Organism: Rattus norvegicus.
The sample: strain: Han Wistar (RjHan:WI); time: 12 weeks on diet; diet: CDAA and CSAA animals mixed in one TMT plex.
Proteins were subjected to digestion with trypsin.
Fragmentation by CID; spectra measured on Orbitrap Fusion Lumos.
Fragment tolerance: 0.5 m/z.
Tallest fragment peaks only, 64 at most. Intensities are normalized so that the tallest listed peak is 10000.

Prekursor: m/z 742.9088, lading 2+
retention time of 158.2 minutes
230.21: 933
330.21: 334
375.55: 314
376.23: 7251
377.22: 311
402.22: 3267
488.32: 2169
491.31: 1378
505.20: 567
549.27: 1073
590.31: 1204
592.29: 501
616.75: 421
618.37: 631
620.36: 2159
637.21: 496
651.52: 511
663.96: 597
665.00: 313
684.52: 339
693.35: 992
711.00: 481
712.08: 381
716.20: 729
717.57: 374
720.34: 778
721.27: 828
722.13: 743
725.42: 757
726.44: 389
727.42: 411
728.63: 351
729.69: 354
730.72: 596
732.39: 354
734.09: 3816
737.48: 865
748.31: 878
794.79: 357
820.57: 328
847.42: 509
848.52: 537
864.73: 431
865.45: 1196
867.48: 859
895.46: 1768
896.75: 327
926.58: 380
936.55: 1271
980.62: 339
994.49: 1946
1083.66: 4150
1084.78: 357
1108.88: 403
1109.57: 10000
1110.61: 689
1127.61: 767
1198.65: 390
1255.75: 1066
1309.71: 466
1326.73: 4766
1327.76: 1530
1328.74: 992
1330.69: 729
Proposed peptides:
  [TMT6plex]-GDFAQFVDK[TMT6plex]	99%
Theoretical neutral mass: 1483.8077 Da
Precursor mass error: -3.1 ppm
Matched intensity: 62%
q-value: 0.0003
Protein: Albumin (Alb, P02770)
Location: 573-581
Precursor neutral mass: 1483.803 Da
Specificity: one end was not made by the enzyme
Ion assignments:
* 376.23 = y1
* 377.22 = y1 isotope
* 402.22 = b2
* 491.31 = y2
* 549.27 = b3
* 590.31 = y3
* 592.29 = a4
* 620.36 = b4
* 734.09 = precursor-H2O++
* 737.48 = y4
* 748.31 = b5
* 847.42 = y5-H2O
* 848.52 = y5-NH3
* 865.45 = y5
* 867.48 = a6
* 895.46 = b6
* 936.55 = y6
* 994.49 = b7
* 1083.66 = y7
* 1084.78 = y7 isotope
* 1109.57 = b8
* 1110.61 = b8 isotope
* 1198.65 = y8